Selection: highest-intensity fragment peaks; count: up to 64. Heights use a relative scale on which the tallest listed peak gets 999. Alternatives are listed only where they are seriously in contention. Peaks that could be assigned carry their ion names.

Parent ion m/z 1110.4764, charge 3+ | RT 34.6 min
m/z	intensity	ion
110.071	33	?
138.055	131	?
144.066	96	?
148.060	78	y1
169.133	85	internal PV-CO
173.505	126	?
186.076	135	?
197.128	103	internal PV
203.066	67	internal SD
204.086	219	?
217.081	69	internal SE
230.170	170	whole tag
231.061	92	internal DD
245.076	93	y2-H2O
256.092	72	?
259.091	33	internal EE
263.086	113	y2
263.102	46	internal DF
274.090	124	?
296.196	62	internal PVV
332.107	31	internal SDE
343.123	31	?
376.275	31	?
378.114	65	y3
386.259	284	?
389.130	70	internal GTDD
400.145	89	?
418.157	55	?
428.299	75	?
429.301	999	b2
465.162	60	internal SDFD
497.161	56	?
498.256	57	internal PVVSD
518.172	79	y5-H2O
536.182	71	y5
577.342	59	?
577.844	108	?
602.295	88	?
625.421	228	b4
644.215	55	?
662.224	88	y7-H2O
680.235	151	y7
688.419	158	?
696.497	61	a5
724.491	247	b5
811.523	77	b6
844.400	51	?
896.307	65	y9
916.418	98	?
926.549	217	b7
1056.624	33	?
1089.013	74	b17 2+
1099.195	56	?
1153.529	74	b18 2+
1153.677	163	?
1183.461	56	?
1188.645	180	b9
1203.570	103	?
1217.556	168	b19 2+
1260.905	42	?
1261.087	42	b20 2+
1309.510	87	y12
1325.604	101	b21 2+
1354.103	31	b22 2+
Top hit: AK(tmt)PVVSDFDSDEEQDEREQSEGSGTDDE, probability 0.98
Precursor error: -3.1 ppm | Explained intensity: 62% | Backbone bonds with an ion: 17 of 27 | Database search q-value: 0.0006 | Protein match: SWI/SNF-related matrix-associated actin-dependent regulator of chromatin subfamily A member 2 (SMARCA2, P51531) | Location: 1563-1590 | Species: Homo sapiens | Neutral mass: 3328.407 Da

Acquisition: organism=Homo sapiens. Phosphoproteomic comparison of non-functioning pituitary neuroendocrine tumours grouped as non-invasive/non-recurrent, invasive and recurrent, aiming to find phosphorylation markers of recurrence after surgery. Tumour lysates were pooled per subgroup, TMT 4-plex labelled, combined, fractionated into 12 fractions and each fraction run in duplicate. Conditions of this sample: material: pituitary tumour tissue; clinical group: non-functioning pituitary tumour; extract: TiO2 phosphopeptide enrichment; tmt channels: non-invasive/non-recurrent (126), invasive (127, 129), recurrent (130); fraction: bRPLC fraction 2. Enzymatic digestion was performed using trypsin. MS instrument: LTQ Orbitrap | fragmentation: HCD.